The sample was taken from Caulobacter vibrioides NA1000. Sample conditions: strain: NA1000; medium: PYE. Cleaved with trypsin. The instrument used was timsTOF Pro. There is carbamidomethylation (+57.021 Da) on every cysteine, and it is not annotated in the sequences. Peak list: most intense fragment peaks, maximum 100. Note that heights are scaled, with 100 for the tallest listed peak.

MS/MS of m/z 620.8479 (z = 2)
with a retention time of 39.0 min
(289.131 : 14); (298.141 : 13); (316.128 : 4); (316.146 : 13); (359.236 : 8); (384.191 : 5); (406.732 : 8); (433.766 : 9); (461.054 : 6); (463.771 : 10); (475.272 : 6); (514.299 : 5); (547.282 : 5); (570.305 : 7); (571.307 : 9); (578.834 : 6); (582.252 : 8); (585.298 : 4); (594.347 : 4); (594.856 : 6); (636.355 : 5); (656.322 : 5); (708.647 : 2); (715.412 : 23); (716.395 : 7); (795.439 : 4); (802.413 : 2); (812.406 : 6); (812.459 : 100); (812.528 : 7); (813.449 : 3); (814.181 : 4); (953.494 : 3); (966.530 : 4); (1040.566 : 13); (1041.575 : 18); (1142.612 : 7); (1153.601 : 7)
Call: VTDLPLQDALR, secure, 99%
Modifications: none
Elemental formula: C54H93N15O18
Precursor error: -0.8 ppm
Source protein: Protein-L-isoaspartate O-methyltransferase (CCNA_01378, A0A0H3C774)
Precursor neutral mass: 1239.681 Da
Peptide ends: one end was not made by the enzyme
Fragment annotation: {"b3-H2O": 298.141, "b3": 316.146, "y3": 359.236, "y7(2+)": 406.732, "y10(2+)": 571.307, "y5-NH3": 585.298, "y6": 715.412, "y7-NH3": 795.439, "y7": 812.459, "b9": 953.494, "y9": 1040.566}